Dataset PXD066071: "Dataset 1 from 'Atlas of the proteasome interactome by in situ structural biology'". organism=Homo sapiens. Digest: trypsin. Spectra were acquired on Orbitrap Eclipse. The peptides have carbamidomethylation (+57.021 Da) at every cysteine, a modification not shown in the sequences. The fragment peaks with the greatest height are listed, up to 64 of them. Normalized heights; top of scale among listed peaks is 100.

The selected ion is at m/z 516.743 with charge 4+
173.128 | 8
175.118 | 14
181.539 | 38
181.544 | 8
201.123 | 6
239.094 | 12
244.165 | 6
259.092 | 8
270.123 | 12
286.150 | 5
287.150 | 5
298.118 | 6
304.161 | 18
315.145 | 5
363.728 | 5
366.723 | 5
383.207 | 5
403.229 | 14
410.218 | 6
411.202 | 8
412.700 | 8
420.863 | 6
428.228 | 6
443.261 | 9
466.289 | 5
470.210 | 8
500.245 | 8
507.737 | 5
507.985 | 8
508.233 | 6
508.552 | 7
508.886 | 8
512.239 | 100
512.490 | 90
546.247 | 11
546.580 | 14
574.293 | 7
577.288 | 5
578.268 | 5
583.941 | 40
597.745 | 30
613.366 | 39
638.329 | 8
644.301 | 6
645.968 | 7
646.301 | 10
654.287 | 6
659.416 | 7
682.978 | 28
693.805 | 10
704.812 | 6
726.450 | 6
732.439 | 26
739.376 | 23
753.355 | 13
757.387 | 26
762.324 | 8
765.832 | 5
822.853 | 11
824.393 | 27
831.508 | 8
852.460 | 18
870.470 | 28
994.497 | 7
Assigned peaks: nothing assigned
Call: unassigned
Precursor neutral mass: 2062.943 Da